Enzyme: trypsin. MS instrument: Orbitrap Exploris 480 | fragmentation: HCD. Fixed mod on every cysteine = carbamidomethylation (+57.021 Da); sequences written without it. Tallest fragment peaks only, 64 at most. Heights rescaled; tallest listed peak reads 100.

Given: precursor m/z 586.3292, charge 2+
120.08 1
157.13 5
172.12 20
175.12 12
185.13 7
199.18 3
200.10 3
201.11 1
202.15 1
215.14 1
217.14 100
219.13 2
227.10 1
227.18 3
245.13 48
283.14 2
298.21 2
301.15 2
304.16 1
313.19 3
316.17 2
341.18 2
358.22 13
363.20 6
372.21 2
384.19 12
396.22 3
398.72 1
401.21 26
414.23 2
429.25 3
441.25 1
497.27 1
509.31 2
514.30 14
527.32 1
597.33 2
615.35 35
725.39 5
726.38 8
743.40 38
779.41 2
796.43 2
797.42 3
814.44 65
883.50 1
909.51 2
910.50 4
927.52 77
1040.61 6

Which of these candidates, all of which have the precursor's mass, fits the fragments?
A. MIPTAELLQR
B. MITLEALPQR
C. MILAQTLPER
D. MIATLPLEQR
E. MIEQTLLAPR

MILAQTLPER, choice C.

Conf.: 99%
Annotation: y1 175.12 | y2 304.16 | y3 401.21 | y4 514.30 | y5 615.35 | y6 743.40 | y6^2 372.21 | y7 814.44 | y8 927.52 | y9 1040.61 | b2 245.13 | b3 358.22 | b4 429.25 | y3-NH3 384.19 | y4-NH3 497.27 | y5-H2O 597.33 | y6-H2O 725.39 | y6-NH3 726.38 | y6-H2O^2 363.20 | y7-H2O 796.43 | y7-NH3 797.42 | y7-H2O^2 398.72 | y8-H2O 909.51 | y8-NH3 910.50 | a2 217.14 | int. LA-CO 157.13 | int. LA 185.13 | int. IL-CO 199.18 | int. AQ 200.10 | int. TL 215.14 | int. PE 227.10 | int. IL 227.18 | int. AQT-H2O 283.14 | int. ILA 298.21 | int. AQT 301.15 | int. LAQ 313.19 | int. LAQT 414.23